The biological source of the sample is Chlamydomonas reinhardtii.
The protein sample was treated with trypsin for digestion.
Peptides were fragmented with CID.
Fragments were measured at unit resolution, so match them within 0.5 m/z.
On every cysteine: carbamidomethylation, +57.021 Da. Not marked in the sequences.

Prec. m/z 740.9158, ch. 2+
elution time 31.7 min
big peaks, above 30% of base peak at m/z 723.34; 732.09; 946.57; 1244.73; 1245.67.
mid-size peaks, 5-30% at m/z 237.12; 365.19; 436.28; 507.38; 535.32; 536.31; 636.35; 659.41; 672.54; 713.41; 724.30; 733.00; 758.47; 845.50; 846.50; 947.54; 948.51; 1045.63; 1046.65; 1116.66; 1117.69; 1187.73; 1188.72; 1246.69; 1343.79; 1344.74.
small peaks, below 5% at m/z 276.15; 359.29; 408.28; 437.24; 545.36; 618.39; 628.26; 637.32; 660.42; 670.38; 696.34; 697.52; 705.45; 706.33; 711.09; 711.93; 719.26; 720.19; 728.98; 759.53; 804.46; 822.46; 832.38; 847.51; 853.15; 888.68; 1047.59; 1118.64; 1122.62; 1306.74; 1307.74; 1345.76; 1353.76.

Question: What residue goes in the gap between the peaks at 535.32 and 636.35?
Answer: Measured gap 101.03 versus residue mass 101.05: a match to threonine (T).

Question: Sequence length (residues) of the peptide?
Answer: Residue count: 15.

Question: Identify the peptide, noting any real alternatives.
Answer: HVGAAVTSVNSVLAR
Confidence: confident
Competing matches: none close

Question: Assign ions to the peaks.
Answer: 237.12 b2, 276.15 b3-H2O, 359.29 y3, 365.19 b4, 408.28 a5, 436.28 b5, 437.24 b5 iso1, 507.38 a6, 535.32 b6, 536.31 b6 iso1, 545.36 y5, 618.39 b7-H2O, 636.35 b7, 637.32 b7 iso1, 659.41 y6, 660.42 y6 iso1, 672.54 y14(2+), 705.45 b8-H2O, 723.34 b8, 724.30 b8 iso1, 732.09 prec-H2O(2+), 758.47 y7, 759.53 y7 iso1, 804.46 b9-H2O, 822.46 b9, 845.50 y8, 846.50 y8 iso1, 946.57 y9, 947.54 y9 iso1, 1045.63 y10, 1046.65 y10 iso1, 1116.66 y11, 1117.69 y11 iso1, 1122.62 b12, 1187.73 y12, 1188.72 y12 iso1, 1244.73 y13, 1245.67 y13 iso1, 1306.74 b14, 1343.79 y14, 1344.74 y14 iso1

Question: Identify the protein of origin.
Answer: superoxide dismutase (MSD3, A8J3M8), residues 73 to 87.

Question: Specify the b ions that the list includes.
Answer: b2, b4, b5, b6, b7, b8, b9, b12 and b14.